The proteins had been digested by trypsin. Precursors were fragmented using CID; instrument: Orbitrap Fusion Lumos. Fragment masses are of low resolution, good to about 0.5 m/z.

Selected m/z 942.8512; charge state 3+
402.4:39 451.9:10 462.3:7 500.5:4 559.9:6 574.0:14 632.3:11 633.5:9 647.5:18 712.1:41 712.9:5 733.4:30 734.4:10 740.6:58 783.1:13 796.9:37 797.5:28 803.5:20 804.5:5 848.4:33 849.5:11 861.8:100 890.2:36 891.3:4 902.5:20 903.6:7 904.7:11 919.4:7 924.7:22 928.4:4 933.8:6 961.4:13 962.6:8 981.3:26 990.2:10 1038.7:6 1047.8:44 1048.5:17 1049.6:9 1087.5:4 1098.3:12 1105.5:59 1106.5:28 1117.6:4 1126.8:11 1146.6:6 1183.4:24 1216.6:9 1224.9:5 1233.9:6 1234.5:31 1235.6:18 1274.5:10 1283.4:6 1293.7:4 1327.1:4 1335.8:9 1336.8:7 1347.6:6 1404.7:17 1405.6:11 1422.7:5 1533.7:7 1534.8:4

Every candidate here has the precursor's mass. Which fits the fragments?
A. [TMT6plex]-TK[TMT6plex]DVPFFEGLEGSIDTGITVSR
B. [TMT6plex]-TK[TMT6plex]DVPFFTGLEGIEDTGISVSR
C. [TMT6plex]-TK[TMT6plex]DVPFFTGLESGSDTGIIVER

The peptide is [TMT6plex]-TK[TMT6plex]DVPFFEGLEGSIDTGITVSR (A).

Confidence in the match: high, 99%
Assignments: 402.4 b3²⁺, 451.9 b4²⁺, 462.3 y4, 500.5 b5²⁺, 574.0 b6²⁺, 632.3 y6, 647.5 b7²⁺, 712.1 b8²⁺, 733.4 y7, 734.4 y7 iso1, 740.6 b9²⁺, 796.9 b10²⁺, 803.5 b3, 804.5 b3 iso1, 848.4 y8, 849.5 y8 iso1, 861.8 b11²⁺, 890.2 b12²⁺, 902.5 b4, 903.6 b4 iso1, 961.4 y9, 990.2 b14²⁺, 1038.7 b15-H2O²⁺, 1047.8 b15²⁺, 1048.5 y10, 1049.6 y10 iso1, 1087.5 y11-H2O, 1098.3 b16²⁺, 1105.5 y11, 1106.5 y11 iso1, 1117.6 b17-H2O²⁺, 1126.8 b17²⁺, 1146.6 b6, 1183.4 b18²⁺, 1216.6 y12-H2O, 1233.9 b19²⁺, 1234.5 y12, 1235.6 y12 iso1, 1283.4 b20²⁺, 1293.7 b7, 1347.6 y13, 1404.7 y14, 1405.6 y14 iso1, 1422.7 b8, 1533.7 y15, 1534.8 y15 iso1